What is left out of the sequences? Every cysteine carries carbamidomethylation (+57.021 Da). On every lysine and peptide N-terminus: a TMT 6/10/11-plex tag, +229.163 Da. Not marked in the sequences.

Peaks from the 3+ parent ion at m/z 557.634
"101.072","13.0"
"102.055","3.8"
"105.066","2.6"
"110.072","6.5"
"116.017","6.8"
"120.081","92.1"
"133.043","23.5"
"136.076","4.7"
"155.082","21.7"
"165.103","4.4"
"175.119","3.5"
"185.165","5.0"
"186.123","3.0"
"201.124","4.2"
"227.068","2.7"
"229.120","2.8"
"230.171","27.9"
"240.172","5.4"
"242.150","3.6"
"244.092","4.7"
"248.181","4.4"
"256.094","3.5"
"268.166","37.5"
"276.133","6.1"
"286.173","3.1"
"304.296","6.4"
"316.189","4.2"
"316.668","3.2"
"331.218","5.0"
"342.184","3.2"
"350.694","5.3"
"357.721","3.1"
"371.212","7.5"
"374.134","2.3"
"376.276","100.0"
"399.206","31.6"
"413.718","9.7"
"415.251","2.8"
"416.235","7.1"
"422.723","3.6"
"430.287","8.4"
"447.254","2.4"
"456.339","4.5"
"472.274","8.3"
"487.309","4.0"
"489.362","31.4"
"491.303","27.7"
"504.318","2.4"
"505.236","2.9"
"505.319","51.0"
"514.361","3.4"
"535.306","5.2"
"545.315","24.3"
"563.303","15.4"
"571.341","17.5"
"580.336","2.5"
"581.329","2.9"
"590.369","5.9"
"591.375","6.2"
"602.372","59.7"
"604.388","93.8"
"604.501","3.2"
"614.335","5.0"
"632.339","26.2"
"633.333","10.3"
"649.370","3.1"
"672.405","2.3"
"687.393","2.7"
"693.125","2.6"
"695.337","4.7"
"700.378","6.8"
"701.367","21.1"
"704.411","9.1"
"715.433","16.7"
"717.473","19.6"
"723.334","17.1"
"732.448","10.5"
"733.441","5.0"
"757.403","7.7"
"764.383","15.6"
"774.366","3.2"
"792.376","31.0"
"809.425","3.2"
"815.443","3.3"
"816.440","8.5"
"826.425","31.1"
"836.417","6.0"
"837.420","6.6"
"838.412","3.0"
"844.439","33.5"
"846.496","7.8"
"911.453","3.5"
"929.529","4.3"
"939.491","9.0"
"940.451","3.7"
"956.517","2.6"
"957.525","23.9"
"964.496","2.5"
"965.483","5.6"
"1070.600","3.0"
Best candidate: TVDSCFQDLK - 99%
Mods: only the fixed ones
Elemental formula: C67[13C]8H121N15[15N]2O23S
Explained intensity: 41%
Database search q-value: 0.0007
Precursor neutral mass: 1669.880 Da
Peak identities:
101.072	imm Q
120.081	imm F
133.043	imm C(cam)
230.171	cleaved tag
331.218	b1+
357.721	y4-H2O++
376.276	y1+
430.287	b2+
489.362	y2+
545.315	b3+
604.388	y3+
614.335	b4-H2O+
632.339	b4+
732.448	y4+
764.383	a5+
774.366	b5-H2O+
792.376	b5+
Probably co-isolated: EGFCLQNVDK/3 at m/z 556.63, with b2+ 416.235, y2+ 491.303, b3+ 563.303, y3+ 590.369, y4+ 704.411, b4+ 723.334, b5+ 836.417

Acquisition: Source species: Rattus norvegicus. Sample details: material: adenohypophysis; multiplexed conditions: negative control and GnRH (gonadorelin) treated. Enzymatic digestion was performed using trypsin. Fragmentation was carried out by HCD, with Q Exactive HF as the instrument.